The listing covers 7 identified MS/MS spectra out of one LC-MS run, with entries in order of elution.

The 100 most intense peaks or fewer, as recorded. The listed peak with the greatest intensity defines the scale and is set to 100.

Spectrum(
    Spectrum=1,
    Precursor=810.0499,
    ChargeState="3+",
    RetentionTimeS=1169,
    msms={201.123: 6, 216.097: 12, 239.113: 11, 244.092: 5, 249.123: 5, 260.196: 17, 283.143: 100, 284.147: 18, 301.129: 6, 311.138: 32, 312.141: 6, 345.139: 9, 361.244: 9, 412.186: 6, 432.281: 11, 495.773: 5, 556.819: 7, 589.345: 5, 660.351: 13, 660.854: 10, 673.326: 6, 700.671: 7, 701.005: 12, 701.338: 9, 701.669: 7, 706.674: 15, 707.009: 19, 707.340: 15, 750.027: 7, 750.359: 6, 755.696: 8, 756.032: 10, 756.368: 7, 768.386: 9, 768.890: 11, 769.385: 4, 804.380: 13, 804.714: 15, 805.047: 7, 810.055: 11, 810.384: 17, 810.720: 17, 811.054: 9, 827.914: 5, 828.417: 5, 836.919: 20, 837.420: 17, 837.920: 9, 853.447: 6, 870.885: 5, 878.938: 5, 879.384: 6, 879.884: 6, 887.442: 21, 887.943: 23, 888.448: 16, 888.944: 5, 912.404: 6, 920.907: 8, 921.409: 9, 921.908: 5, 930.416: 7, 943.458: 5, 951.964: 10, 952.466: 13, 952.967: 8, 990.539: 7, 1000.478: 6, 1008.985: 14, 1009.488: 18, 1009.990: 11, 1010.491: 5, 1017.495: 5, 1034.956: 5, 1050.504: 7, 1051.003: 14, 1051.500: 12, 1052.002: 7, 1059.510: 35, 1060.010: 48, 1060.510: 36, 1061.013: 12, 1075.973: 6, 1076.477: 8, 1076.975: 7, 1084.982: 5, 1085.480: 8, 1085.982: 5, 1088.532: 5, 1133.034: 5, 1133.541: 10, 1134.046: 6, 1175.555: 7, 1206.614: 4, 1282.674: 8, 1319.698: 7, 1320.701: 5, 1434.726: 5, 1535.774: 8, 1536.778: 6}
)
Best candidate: YFTNETHTDLTDRLC(cam)EATLK
P(correct): 99%
Modified residues: carbamidomethylation on C15 | Calculated monoisotopic mass: 2427.1376 Da | Precursor mass error: -4.0 ppm | Intensity explained: 84% | From protein: Iron-containing alcohol dehydrogenase (Cthe_0101, A3DBL3) | Species: Acetivibrio thermocellus | Neutral mass: 2427.128 Da | Order not fixed by the main ion series: T11-D12, R13-E16, L19-K20
Explained peaks: a2 (283.143), y18²⁺ iso1 (1060.010), y18²⁺ iso2 (1060.510), y18²⁺ (1059.510), b2 (311.138), y15²⁺ iso1 (887.943), y15²⁺ (887.442), y14²⁺ (836.919), y18³⁺ iso1 (707.009), a2 iso1 (284.147), y17²⁺ iso1 (1009.488), y14²⁺ iso1 (837.420), precursor³⁺ iso2 (810.720), y2 (260.196), precursor³⁺ iso1 (810.384), y15²⁺ iso2 (888.448), y18³⁺ (706.674), precursor-NH3³⁺ iso1 (804.714), y18³⁺ iso2 (707.340), y18-NH3²⁺ (1051.003), y17²⁺ (1008.985), precursor-NH3³⁺ (804.380), y11²⁺ (660.351), y16²⁺ iso1 (952.466), int(TN) (216.097), y18²⁺ iso3 (1061.013), y18-NH3²⁺ iso1 (1051.500), int(TH) (239.113), y17²⁺ iso2 (1009.990), precursor³⁺ (810.055), y13²⁺ iso1 (768.890), y4 (432.281), y19³⁺ iso1 (756.032), y16²⁺ (951.964), y11²⁺ iso1 (660.854), y19²⁺ iso1 (1133.541), y13²⁺ (768.386), int(TNE) (345.139), y3 (361.244), precursor³⁺ iso3 (811.054), y14²⁺ iso2 (837.920), y19³⁺ (755.696), b18²⁺ iso1 (1085.480), b18-H2O²⁺ iso1 (1076.477), y13 (1535.774), y16²⁺ iso2 (952.967), b18-H2O²⁺ iso2 (1076.975), y18-H2O²⁺ (1050.504), precursor-NH3³⁺ iso2 (805.047), y19³⁺ iso2 (756.368), y18-NH3²⁺ iso2 (1052.002), y8 (990.539), y11 (1319.698), b3 (412.186), y17-NH3²⁺ (1000.478), y13 iso1 (1536.778), b2 iso1 (312.141), b18-H2O²⁺ (1075.973), y19²⁺ iso2 (1134.046), y8²⁺ (495.773), y14-H2O²⁺ (827.914), int(NE) (244.092), y19²⁺ (1133.034), y15²⁺ iso3 (888.944), y17²⁺ iso3 (1010.491), y14-H2O²⁺ iso1 (828.417), b18²⁺ (1084.982), int(FT) (249.123), y11 iso1 (1320.701), y12 (1434.726), y9-NH3 (1088.532), b18²⁺ iso2 (1085.982), y10 (1206.614)

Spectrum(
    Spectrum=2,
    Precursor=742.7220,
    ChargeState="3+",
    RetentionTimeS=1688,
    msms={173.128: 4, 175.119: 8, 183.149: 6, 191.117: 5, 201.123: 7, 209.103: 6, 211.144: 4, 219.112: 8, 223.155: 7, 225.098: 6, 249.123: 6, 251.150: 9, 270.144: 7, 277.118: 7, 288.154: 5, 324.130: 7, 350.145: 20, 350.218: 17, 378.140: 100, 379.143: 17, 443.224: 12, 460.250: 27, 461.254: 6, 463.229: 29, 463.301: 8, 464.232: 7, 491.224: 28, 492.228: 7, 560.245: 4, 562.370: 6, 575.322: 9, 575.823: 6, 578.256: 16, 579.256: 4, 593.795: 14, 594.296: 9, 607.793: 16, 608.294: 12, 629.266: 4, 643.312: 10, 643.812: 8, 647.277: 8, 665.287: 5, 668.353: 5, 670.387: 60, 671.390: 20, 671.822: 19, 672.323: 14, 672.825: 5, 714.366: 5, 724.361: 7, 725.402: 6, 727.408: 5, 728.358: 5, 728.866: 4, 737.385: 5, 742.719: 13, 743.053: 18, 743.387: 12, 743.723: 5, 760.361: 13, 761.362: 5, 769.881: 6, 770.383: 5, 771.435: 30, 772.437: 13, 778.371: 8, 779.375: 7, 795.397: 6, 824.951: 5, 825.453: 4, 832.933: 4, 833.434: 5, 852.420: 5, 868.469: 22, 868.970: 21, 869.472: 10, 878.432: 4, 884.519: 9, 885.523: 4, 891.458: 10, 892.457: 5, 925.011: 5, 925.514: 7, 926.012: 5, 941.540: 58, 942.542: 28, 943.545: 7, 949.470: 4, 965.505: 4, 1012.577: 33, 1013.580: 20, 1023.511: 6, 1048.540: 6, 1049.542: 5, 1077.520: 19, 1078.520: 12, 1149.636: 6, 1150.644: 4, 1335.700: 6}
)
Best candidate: (pyro)-QEHISSLIADHAGLTPIPSTR
P(correct): 99%
Modified residues: cyclisation to pyroglutamate on the N-terminus | Calculated monoisotopic mass: 2225.1440 Da | Precursor mass error: +0.1 ppm | Intensity explained: 86% | From protein: Acetyl-CoA acetyltransferase (MTH_793, O26884) | Species: Methanothermobacter thermautotrophicus | Neutral mass: 2225.144 Da | Order not fixed by the main ion series: Q1-H3, A9-D10, P16-I17, P18-T20
Explained peaks: b3 (378.140), y6 (670.387), y9 (941.540), y10 (1012.577), y7 (771.435), a4 (463.229), y9 iso1 (942.542), b4 (491.224), y4 (460.250), y17²⁺ (868.469), y17²⁺ iso1 (868.970), y6 iso1 (671.390), y10 iso1 (1013.580), a3 (350.145), b10 (1077.520), b13²⁺ (671.822), precursor³⁺ iso1 (743.053), b3 iso1 (379.143), b11²⁺ (607.793), b5 (578.256), b13²⁺ iso1 (672.323), precursor³⁺ (742.719), y7 iso1 (772.437), b7-H2O (760.361), b11²⁺ iso1 (608.294), precursor³⁺ iso2 (743.387), y4-NH3 (443.224), b10 iso1 (1078.520), b8 (891.458), b12²⁺ (643.312), y17²⁺ iso2 (869.472), y8 (884.519), int(HI) (251.150), y11²⁺ (575.322), b12²⁺ iso1 (643.812), b7 (778.371), b6-H2O (647.277), y1 (175.119), int(IS) (201.123), y18²⁺ iso1 (925.514), int(ISS-H2O) (270.144), y9 iso2 (943.545), int(HI-CO) (223.155), a4 iso1 (464.232), b4 iso1 (492.228), b7 iso1 (779.375), int(ADH) (324.130), y11²⁺ iso1 (575.823), int(HA) (209.103), int(PI-CO) (183.149), b15-H2O²⁺ (769.881), y13 (1335.700), y11 (1149.636), y4 iso1 (461.254), y18²⁺ (925.011), b14²⁺ (728.358), b7-H2O iso1 (761.362), b8 iso1 (892.457), precursor³⁺ iso3 (743.723), y16²⁺ (824.951), int(ISS) (288.154), b13²⁺ iso2 (672.825), b6 (665.287), y13²⁺ (668.353), y18²⁺ iso2 (926.012), b15-H2O²⁺ iso1 (770.383), b14²⁺ iso1 (728.866), y16²⁺ iso1 (825.453), b5-H2O (560.245), int(IS-CO) (173.128), y11 iso1 (1150.644), b5 iso1 (579.256), int(PI) (211.144), y8 iso1 (885.523)

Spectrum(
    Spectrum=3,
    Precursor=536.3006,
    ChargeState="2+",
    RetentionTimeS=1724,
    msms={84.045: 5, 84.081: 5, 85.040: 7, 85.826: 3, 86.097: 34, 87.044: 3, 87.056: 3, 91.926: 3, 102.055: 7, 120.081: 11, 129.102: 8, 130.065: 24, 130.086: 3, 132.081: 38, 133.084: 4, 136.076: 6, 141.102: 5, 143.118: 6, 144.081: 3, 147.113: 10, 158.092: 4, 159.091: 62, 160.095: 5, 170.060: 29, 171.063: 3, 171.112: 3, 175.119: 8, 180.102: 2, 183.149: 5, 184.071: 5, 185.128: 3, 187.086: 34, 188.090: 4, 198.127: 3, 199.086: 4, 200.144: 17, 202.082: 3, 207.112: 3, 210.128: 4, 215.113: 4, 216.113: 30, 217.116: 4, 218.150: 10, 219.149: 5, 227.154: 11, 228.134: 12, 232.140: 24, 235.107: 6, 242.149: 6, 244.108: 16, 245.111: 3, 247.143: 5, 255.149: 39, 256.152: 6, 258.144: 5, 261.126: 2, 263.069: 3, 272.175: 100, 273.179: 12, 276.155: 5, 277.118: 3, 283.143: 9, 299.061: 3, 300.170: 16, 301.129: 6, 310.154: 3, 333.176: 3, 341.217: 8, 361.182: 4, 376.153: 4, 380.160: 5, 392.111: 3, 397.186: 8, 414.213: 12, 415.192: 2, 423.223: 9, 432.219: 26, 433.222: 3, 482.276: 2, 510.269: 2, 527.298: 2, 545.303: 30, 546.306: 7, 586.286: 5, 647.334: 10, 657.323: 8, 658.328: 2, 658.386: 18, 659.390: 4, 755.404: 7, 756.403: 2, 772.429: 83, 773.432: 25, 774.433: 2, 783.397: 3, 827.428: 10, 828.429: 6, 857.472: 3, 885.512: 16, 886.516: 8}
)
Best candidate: WINLLAEGR
P(correct): 99%
Modified residues: none | Calculated monoisotopic mass: 1070.5873 Da | Precursor mass error: -0.6 ppm | Intensity explained: 53% | From protein: Adenosylhomocysteinase (ahcY, A3DEQ3) | Species: Acetivibrio thermocellus | Neutral mass: 1070.587 Da | Order not fixed by the main ion series: none
Explained peaks: a2 (272.175), y7 (772.429), Imm-W (159.091), Imm-L/I (86.097), y5 (545.303), y4 (432.219), y7 iso1 (773.432), y2 (232.140), y6 (658.386), y8 (885.512), b2 (300.170), b3 (414.213), int(IN) (228.134), a2 iso1 (273.179), int(INL) (341.217), y8 iso1 (886.516), y1 (175.119), b3-NH3 (397.186), y7-NH3 (755.404), Imm-E (102.055), y5 iso1 (546.306), Imm-E-H2O (84.045), Imm-W iso1 (160.095), y3 (361.182), y6 iso1 (659.390), y1-NH3 (158.092), y2-NH3 (215.113), Imm-N (87.056), y4 iso1 (433.222), int(LA) (185.128), y7-NH3 iso1 (756.403), y4-NH3 (415.192), b4-NH3 (510.269), b4 (527.298), y7 iso2 (774.433)

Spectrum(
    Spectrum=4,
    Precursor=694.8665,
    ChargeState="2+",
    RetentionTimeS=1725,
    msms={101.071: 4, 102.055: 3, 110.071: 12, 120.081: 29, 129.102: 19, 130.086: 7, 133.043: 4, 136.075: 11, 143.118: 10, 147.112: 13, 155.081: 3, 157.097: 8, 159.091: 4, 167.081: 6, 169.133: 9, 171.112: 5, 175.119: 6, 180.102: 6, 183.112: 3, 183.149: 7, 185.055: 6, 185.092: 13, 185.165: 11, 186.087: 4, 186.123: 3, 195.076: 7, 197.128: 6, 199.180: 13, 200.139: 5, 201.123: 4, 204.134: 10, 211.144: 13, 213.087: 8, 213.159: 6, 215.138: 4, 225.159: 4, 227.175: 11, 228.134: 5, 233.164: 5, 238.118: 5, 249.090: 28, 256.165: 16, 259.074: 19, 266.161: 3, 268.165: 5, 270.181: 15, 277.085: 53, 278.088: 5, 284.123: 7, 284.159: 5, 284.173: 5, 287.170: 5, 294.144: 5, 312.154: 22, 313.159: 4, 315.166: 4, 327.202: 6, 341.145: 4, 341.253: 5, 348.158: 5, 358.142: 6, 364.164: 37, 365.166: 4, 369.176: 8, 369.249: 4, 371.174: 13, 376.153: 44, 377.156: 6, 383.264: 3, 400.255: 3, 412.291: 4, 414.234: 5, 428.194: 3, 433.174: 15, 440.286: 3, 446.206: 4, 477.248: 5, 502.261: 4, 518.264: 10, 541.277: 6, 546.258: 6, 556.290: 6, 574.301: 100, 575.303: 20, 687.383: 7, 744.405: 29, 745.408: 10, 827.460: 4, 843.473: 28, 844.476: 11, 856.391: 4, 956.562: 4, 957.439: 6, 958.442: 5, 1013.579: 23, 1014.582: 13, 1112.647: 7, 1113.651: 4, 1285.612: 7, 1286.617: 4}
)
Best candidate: M(ox)EVGIVGLPLC(cam)GK
P(correct): 99%
Modified residues: oxidation on M1 and carbamidomethylation on C11 | Calculated monoisotopic mass: 1387.7203 Da | Precursor mass error: -1.4 ppm | Intensity explained: 69% | From protein: GTP-dependent nucleic acid-binding protein EngD (COPRO5265_1291, B5Y9Z6) | Species: Coprothermobacter proteolyticus | Neutral mass: 1387.718 Da | Order not fixed by the main ion series: M1-E2
Explained peaks: y5 (574.301), b2 (277.085), b3 (376.153), y3 (364.164), y7 (744.405), a2 (249.090), y8 (843.473), y10 (1013.579), b3-CH4SO (312.154), y5 iso1 (575.303), b2-H2O (259.074), y1-H2O (129.102), b4 (433.174), int(VGI) (270.181), y10 iso1 (1014.582), int(PLC(cam)) (371.174), y1 (147.112), int(LP) (211.144), y8 iso1 (844.476), int(IV-CO) (185.165), y2 (204.134), y7 iso1 (745.408), a5 (518.264), int(GI-CO) (143.118), int(VG) (157.097), b2-CH4SO (213.087), b4-CH4SO (369.176), y6 (687.383), y11 (1112.647), int(LP-CO) (183.149), y1-NH3 (130.086), b5 (546.258), int(IV) (213.159), int(GIVG) (327.202), b3 iso1 (377.156), b3-H2O (358.142), a3 (348.158), int(GI) (171.112), b2 iso1 (278.088), y4 (477.248), int(GLP) (268.165), y11 iso1 (1113.651), y9 (956.562), int(VGIV) (369.249), y3 iso1 (365.166), Imm-C(cam) (133.043), b3-CH4SO iso1 (313.159), y2-H2O (186.123), Imm-E (102.055), int(IVGL) (383.264), int(PLC(cam)G) (428.194)

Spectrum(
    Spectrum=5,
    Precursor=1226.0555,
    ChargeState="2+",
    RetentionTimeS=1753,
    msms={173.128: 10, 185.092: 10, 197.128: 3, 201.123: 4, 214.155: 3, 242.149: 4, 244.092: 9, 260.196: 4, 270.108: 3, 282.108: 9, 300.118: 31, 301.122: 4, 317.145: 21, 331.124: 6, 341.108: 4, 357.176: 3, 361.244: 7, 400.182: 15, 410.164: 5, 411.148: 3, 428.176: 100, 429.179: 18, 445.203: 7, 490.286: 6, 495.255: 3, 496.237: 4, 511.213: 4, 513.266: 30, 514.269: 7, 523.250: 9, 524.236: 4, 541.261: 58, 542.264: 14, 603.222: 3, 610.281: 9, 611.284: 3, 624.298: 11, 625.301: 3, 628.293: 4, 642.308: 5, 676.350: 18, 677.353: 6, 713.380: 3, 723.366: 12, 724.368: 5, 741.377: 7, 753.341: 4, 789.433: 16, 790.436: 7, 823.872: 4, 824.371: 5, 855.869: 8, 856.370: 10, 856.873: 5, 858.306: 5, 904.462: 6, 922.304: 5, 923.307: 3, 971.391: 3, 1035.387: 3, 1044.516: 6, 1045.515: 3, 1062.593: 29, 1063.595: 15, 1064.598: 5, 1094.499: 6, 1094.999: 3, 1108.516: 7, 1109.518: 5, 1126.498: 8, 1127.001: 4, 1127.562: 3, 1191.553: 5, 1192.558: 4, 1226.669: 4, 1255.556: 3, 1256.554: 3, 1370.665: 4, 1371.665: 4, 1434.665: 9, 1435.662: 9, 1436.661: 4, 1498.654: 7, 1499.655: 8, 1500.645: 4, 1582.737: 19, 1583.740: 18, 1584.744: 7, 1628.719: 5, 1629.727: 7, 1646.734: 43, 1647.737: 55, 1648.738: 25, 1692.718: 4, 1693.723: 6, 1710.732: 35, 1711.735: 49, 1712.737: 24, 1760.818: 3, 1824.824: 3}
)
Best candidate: TVPSDQIPDGWM(ox)GM(ox)DIGEETIK
P(correct): 98%
Modified residues: oxidation on M12 and oxidation on M14 | Calculated monoisotopic mass: 2450.0981 Da | Precursor mass error: -0.7 ppm | Intensity explained: 66% | From protein: Phosphoglycerate kinase (pgk, A3DBQ0) | Species: Acetivibrio thermocellus | Neutral mass: 2450.096 Da | Order not fixed by the main ion series: T1-V2, P3-Q6, P8-D9, G10-W11, G13-M14, G17-E18, I21-K22
Explained peaks: int(PSDQ) (428.176), int(PSDQI) (541.261), y15-CH4SO iso1 (1647.737), y15 iso1 (1711.735), y15-CH4SO (1646.734), y15 (1710.732), int(PSD) (300.118), y15-CH4SO iso2 (1648.738), y15 iso2 (1712.737), int(PSDQ) iso1 (429.179), y6 (676.350), y7 (789.433), int(PSDQI) iso1 (542.264), b7-H2O (723.366), a2 (173.128), y15²⁺ iso1 (856.370), b6-H2O (610.281), int(PSD-H2O) (282.108), y13 iso1 (1499.655), y15²⁺ (855.869), b7 (741.377), y7 iso1 (790.436), y10 (1108.516), y13 (1498.654), y3 (361.244), y10-CH4SO (1044.516), y15-H2O iso1 (1693.723), y6 iso1 (677.353), y4 (490.286), int(SDQ) (331.124), y8 (904.462), b7-H2O iso1 (724.368), y15-CH4SO²⁺ iso1 (824.371), y15²⁺ iso2 (856.873), y10 iso1 (1109.518), y11-CH4SO (1191.553), int(PSD) iso1 (301.122), b2 (201.123), y11-CH4SO iso1 (1192.558), y15-CH4SO²⁺ (823.872), y2 (260.196), b6 (628.293), y15-H2O (1692.718), int(DQI) (357.176), int(PDGWM(ox)) (603.222), y10-CH4SO iso1 (1045.515), b6-H2O iso1 (611.284), y11 (1255.556), y11 iso1 (1256.554), int(PDG) (270.108), a7 (713.380)

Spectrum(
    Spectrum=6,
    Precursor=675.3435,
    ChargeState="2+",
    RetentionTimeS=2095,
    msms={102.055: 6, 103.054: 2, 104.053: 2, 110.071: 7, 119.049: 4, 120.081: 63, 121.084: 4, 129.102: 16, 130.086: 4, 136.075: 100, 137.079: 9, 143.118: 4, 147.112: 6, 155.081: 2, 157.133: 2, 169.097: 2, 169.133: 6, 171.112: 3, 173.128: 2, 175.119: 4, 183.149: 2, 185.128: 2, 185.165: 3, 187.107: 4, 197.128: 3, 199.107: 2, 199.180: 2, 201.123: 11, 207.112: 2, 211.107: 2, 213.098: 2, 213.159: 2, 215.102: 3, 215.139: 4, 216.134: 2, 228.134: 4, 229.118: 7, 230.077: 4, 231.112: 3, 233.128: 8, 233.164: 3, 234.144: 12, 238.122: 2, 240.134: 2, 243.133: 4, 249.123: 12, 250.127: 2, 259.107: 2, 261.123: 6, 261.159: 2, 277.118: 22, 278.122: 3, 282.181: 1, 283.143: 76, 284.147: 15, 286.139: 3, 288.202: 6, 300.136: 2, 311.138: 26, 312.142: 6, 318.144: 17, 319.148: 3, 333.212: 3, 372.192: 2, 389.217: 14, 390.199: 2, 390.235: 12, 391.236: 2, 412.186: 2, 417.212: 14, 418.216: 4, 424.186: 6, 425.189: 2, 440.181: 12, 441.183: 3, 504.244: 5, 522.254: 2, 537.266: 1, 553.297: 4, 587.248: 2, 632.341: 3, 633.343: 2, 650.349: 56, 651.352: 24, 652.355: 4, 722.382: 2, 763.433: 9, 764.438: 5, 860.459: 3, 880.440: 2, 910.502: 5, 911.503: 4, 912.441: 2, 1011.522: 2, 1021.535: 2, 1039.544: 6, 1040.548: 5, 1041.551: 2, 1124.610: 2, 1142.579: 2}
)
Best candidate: YFEFIPYGVSK
P(correct): 99%
Modified residues: none | Calculated monoisotopic mass: 1348.6703 Da | Precursor mass error: +1.6 ppm | Intensity explained: 81% | From protein: Serine hydroxymethyltransferase (glyA, F4LR98) | Species: Tepidanaerobacter acetatoxydans | Neutral mass: 1348.672 Da | Order not fixed by the main ion series: Y1-F2
Explained peaks: Imm-Y (136.075), a2 (283.143), Imm-F (120.081), y6 (650.349), b2 (311.138), y6 iso1 (651.352), int(FE) (277.118), int(PYG) (318.144), y1-H2O (129.102), a2 iso1 (284.147), int(PYGV) (417.212), b3 (440.181), int(FE-CO) (249.123), y4 (390.235), y2 (234.144), Imm-Y iso1 (137.079), y7 (763.433), int(PY-CO) (233.128), y9 (1039.544), int(PY) (261.123), b2 iso1 (312.142), y1 (147.112), int(FEF) (424.186), Imm-E (102.055), y8 (910.502), y9 iso1 (1040.548), int(PYGVS) (504.244), y7 iso1 (764.438), y1-NH3 (130.086), y5 (553.297), int(PYGV) iso1 (418.216), int(VS) (187.107), Imm-F iso1 (121.084), y6 iso2 (652.355), y8 iso1 (911.503), y3 (333.212), y6-H2O (632.341), b3 iso1 (441.183), int(FE) iso1 (278.122), int(FI-CO) (233.164), int(PYG) iso1 (319.148), y2-H2O (216.134), y4 iso1 (391.236), b4 (587.248), int(FE-H2O) (259.107), int(FI) (261.159), int(FEF) iso1 (425.189), int(EFI) (390.199), y9-H2O (1021.535), int(FE-CO) iso1 (250.127), int(EFI-H2O) (372.192), y6-H2O iso1 (633.343), int(VS-H2O) (169.097), y9 iso2 (1041.551), a3 (412.186), int(FEFI) (537.266)

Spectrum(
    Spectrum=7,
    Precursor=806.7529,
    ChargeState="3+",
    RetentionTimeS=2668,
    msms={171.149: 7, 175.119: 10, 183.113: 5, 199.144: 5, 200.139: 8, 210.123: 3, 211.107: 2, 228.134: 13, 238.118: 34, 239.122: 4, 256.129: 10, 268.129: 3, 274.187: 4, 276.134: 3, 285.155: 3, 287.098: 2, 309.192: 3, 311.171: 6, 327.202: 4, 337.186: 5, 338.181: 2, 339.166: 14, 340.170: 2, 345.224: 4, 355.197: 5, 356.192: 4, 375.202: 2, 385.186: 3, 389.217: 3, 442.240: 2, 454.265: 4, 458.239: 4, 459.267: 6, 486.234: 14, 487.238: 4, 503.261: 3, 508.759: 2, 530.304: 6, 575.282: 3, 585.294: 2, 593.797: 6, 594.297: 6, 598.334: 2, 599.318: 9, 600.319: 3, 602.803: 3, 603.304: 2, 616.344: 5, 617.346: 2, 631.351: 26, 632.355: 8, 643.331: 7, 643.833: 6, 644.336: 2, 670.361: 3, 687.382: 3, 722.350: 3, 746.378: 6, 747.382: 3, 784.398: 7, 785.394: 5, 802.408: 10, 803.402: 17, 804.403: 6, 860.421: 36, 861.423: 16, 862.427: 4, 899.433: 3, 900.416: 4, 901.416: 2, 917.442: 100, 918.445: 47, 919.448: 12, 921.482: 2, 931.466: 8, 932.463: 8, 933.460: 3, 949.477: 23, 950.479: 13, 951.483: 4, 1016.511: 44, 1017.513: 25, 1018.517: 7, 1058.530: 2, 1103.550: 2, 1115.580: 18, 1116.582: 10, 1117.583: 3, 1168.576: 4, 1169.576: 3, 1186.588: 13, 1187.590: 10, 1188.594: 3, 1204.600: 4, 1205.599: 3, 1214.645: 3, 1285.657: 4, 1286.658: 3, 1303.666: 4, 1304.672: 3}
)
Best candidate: QVGAFLADFPGTVVVGGGDTANAVR
P(correct): 99%
Modified residues: none | Calculated monoisotopic mass: 2417.2339 Da | Precursor mass error: +1.2 ppm | Intensity explained: 90% | From protein: Phosphoglycerate kinase (pgk, B5Y8I0) | Species: Coprothermobacter proteolyticus | Neutral mass: 2417.237 Da | Order not fixed by the main ion series: Q1-V2, P10-G11
Explained peaks: y10 (917.442), y10 iso1 (918.445), y11 (1016.511), y9 (860.421), int(PGT-H2O) (238.118), y6 (631.351), y11 iso1 (1017.513), b9 (949.477), y12 (1115.580), y8 (803.402), y9 iso1 (861.423), b4-NH3 (339.166), b5-NH3 (486.234), b9 iso1 (950.479), b2 (228.134), b12-H2O (1186.588), y10 iso2 (919.448), y12 iso1 (1116.582), y1 (175.119), b8 (802.408), int(PGT) (256.129), b12-H2O iso1 (1187.590), b6-NH3 (599.318), b9-H2O (931.466), a2 (200.139), b9-H2O iso1 (932.463), y6 iso1 (632.355), b8-H2O (784.398), y11 iso2 (1018.517), int(VV-CO) (171.149), y7 (746.378), y8 iso1 (804.403), y5 (530.304), y4 (459.267), int(PGTV) (355.197), int(VV) (199.144), b6 (616.344), int(PGTVV) (454.265), b4 (356.192), y9 iso2 (862.427), b13 (1303.666), int(PGT-H2O) iso1 (239.122), y10-NH3 (900.416), b12 (1204.600), b13-H2O (1285.657), y2 (274.187), b5-NH3 iso1 (487.238), b9 iso2 (951.483), y3 (345.224), y12 iso2 (1117.583), b5 (503.261), b12-H2O iso2 (1188.594), b12 iso1 (1205.599), b7-NH3 (670.361), b7 (687.382), int(GAF) (276.134), b9-H2O iso2 (933.460), y13 (1214.645), int(GAFL) (389.217), b13 iso1 (1304.672), b3-NH3 (268.129), y10-H2O (899.433), b3 (285.155), y7 iso1 (747.382), b13-H2O iso1 (1286.658), b2-H2O (210.123), b6-NH3 iso1 (600.319), b11 (1103.550), int(VGAF) (375.202), int(GGGD) (287.098), y4-NH3 (442.240), b6-H2O (598.334), y11²⁺ (508.759), b4-H2O (338.181), b6 iso1 (617.346), b2-NH3 (211.107), b4-NH3 iso1 (340.170), a9 (921.482), y10-NH3 iso1 (901.416)

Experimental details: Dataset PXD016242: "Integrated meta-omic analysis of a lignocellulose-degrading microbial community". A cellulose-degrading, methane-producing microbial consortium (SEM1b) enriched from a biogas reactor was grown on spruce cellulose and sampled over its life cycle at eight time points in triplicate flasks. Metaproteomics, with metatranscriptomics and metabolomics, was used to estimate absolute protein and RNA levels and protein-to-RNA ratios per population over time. The sample: organism: SEM1b microbial consortium (Ruminiclostridium thermocellum, Coprothermobacter proteolyticus, Methanothermobacter thermautotrophicus and others); material: cells from culture; medium: spruce cellulose medium; time: 18 h. Protein digestion was performed with trypsin. Fragmentation by HCD; spectra measured on Q Exactive.